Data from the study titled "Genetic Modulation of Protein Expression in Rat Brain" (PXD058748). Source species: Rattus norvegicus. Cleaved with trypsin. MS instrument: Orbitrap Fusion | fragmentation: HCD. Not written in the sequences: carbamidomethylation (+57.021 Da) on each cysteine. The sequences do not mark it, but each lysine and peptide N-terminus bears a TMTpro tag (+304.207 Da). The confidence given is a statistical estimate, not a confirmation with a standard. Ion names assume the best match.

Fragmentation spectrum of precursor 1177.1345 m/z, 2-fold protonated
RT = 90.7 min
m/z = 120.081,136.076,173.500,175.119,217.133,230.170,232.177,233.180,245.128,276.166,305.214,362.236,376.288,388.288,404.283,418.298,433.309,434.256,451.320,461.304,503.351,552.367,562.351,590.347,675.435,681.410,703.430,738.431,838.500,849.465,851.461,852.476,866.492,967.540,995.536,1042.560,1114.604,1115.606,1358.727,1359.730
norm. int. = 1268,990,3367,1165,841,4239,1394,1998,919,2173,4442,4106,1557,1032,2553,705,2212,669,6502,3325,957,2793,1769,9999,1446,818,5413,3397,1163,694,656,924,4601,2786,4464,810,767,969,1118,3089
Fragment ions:
451.320,y1
552.367,y2
681.410,y3
738.431,y4
967.540,y6
1114.604,y7
1358.727,y9
362.236,b1
461.304,b2
590.347,b3
703.430,b4
866.492,b5
995.536,b6
849.465,y5-NH3
433.309,a2
562.351,a3
675.435,a4
838.500,a5
217.133,int(PF-CO)
245.128,int(PF)
120.081,immonium F
136.076,immonium Y
305.214,cleaved tag
1115.606,y7 isotope
Match: GVEIYEPFFTQGETK (prob. 0.99)
Chemical formula: C97[13C]14H167N19[15N]4O32; Calculated monoisotopic mass: 2352.2499 Da; Precursor mass error: +1.9 ppm; Share of listed intensity explained: 71%; Measured neutral mass: 2352.254 Da; Residues whose order the peaks leave open: P7-F8, T10-Q11